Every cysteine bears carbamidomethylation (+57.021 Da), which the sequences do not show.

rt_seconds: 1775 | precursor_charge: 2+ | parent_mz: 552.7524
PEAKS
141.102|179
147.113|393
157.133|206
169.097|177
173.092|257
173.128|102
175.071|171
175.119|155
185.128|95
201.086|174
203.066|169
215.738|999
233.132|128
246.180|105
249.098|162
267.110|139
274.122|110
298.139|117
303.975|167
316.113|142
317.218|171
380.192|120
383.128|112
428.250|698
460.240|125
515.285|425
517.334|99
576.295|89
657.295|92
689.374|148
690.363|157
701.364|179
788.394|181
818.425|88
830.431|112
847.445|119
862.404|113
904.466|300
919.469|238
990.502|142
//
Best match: DSNSWSPPSK (99%)
Elemental formula: C47H69N13O18; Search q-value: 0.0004; From protein: Protein phosphatase 1 regulatory subunit 9A (PPP1R9A, A0A3Q1LTT3); Residues: 254-263; Residues whose order the peaks leave open: D1-S2, P7-S9
Fragment ions: 147.11 -> y1; 428.25 -> y4; 515.29 -> y5; 701.36 -> y6; 788.39 -> y7; 203.07 -> b2; 175.07 -> a2

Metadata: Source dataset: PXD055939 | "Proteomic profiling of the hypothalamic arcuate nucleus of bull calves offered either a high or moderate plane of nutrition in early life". The sample was obtained from Bos taurus. Conditions of this sample: material: hypothalamic arcuate nucleus. The enzyme used for digestion was trypsin. The measurements used Q Exactive HF as the mass spectrometer and HCD for fragmentation.